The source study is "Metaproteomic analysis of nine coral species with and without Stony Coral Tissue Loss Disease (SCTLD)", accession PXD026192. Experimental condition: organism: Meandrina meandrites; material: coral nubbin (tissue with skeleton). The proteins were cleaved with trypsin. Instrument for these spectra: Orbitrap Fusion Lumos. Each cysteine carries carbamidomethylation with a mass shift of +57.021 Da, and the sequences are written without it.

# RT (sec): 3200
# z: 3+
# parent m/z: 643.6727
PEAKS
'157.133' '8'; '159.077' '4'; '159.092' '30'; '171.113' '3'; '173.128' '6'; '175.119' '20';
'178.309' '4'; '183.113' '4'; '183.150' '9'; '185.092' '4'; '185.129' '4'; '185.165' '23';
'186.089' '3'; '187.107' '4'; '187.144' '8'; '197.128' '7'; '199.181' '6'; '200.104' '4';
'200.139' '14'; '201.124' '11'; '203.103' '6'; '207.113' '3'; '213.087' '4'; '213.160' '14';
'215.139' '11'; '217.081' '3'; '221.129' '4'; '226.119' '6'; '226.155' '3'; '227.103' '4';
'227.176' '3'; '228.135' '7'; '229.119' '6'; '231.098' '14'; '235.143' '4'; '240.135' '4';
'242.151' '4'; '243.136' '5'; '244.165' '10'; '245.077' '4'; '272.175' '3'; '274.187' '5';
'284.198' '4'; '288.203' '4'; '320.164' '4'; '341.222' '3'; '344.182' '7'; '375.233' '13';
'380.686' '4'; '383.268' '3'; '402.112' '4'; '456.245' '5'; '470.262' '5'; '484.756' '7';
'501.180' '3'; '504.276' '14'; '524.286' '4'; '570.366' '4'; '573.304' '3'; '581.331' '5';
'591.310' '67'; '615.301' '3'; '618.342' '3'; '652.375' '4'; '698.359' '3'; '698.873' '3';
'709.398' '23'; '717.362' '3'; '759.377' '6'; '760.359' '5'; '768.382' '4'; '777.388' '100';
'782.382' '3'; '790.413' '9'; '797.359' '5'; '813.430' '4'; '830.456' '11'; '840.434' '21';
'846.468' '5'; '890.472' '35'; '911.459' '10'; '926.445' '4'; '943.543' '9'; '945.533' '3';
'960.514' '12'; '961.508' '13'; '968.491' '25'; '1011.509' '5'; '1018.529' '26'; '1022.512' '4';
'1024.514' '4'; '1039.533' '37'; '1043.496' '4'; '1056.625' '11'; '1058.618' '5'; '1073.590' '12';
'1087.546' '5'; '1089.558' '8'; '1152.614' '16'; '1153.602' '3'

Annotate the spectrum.
y1: 175.119
y2: 274.187
y3: 375.233
y4: 504.276
y5: 591.310
y6: 777.388
y7: 890.472
y8: 961.508
y9: 1018.529
y10: 1089.558
b2: 226.155
b5: 581.331
b6: 652.375
b7: 709.398
b8: 840.434
b9++: 456.245
b10: 968.491
b10++: 484.756
b11: 1039.533
b12: 1152.614
y5-H2O: 573.304
y6-H2O: 759.377
y6-NH3: 760.359
y6-NH3++: 380.686
b4-NH3++: 226.119
b11-NH3: 1022.512
IA-CO internal: 157.133
TV-CO internal: 173.128
TV-H2O internal: 183.113
IA internal: 185.129
AGA internal: 200.104
NI-CO internal: 200.139
TV internal: 201.124
ET-CO internal: 203.103
ET-H2O internal: 213.087
SE internal: 217.081
NI internal: 228.135
ET internal: 231.098
IAG internal: 242.151
imm. W: 159.092

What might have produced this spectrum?
KPQNIAGMAGALWSETVR
How sure: very strong, 99%
Competing matches: n/a